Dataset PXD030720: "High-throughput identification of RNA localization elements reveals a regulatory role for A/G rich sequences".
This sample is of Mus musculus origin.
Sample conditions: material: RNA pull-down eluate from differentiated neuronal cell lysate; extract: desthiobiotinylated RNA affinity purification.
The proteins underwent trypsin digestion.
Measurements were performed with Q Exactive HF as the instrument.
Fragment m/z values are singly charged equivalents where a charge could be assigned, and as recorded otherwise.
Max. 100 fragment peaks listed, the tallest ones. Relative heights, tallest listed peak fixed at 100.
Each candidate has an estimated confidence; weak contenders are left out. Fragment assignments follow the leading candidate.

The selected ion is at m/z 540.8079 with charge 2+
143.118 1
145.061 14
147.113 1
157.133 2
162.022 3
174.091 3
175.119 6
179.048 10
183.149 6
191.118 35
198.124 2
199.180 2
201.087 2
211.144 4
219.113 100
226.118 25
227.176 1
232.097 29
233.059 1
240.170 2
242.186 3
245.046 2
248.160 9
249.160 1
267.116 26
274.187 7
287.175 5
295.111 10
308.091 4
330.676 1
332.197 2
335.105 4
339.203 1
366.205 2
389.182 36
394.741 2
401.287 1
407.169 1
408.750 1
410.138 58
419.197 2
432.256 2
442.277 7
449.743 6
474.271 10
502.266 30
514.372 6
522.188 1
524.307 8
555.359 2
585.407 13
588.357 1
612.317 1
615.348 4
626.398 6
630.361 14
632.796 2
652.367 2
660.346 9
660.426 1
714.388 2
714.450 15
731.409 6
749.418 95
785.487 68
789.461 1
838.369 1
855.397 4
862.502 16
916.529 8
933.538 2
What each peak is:
| m/z | ion |
|---|---|
| 219.113 | b2 |
| 749.418 | y6 |
| 389.182 | int PQY |
| 191.118 | a2 |
| 502.266 | int LPQY |
| 862.502 | y7 |
| 630.361 | int PQYLK |
| 248.160 | y2 |
| 524.307 | y4 |
| 731.409 | y6-H2O |
| 332.197 | b3 |
| 366.205 | y6-H2O^2 |
| 933.538 | y8 |
| 652.367 | y5 |
| 339.203 | int LPQ |
Possible identities:
#1 FALPQYLKT - firm
PTMs: none
Theoretical neutral mass: 1079.6015 Da
Explained intensity: 47%
Cleavages seen: 6 of 8
Protein match: Alpha-S2-casein (CSN1S2, P02663)
Location: 189-197
Cleavage: one end was not made by the enzyme
Residues whose order the peaks leave open: Y6-L7, K8-T9